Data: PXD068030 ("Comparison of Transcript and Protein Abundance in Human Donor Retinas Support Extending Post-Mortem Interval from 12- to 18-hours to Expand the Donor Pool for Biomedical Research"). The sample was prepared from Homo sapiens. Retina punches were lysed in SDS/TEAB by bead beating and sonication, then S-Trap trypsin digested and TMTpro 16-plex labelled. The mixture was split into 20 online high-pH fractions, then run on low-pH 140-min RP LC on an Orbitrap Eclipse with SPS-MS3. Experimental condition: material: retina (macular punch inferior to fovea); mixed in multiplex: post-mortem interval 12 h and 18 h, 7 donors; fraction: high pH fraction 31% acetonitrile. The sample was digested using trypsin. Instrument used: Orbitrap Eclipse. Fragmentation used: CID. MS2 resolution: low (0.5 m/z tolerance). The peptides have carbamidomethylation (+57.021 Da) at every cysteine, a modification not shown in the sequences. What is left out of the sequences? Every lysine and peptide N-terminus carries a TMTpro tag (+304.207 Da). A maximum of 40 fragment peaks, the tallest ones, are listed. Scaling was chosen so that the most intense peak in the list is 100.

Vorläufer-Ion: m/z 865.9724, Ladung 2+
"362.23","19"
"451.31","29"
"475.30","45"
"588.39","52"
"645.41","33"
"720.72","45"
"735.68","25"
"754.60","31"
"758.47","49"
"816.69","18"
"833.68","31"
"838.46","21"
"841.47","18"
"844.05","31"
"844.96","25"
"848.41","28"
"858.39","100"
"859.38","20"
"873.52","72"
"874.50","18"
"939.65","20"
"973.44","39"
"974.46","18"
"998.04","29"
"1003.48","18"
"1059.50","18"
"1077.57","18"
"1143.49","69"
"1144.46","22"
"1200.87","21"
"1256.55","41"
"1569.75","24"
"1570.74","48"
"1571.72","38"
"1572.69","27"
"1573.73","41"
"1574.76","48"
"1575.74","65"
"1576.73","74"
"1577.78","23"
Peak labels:
858.39 y7
973.44 y8 +D
1143.49 y10 +GI
1256.55 y11 +L
362.23 b1 +G
475.30 b2 +L
588.39 b3 +L
645.41 b4 +G
758.47 b5 +I
873.52 b6 +D
1077.57 b8 +GF
841.47 y7-NH3
1059.50 b8-H2O
859.38 y7 isotope
874.50 b6 isotope
974.46 y8 isotope
1144.46 y10 isotope
Putative peptide: GLLGIDGFTNYTR
Reliability: 0.99
PTMs: only the fixed ones | Elemental formula: C72[13C]7H124N18[15N]2O23 | Theoretical neutral mass: 1729.9324 Da | Mass error: -1.2 ppm | Share of listed intensity explained: 46% | Cleavages seen: 7 of 12 | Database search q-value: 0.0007 | Source protein: 1-phosphatidylinositol 4,5-bisphosphate phosphodiesterase eta-2 (PLCH2, O75038)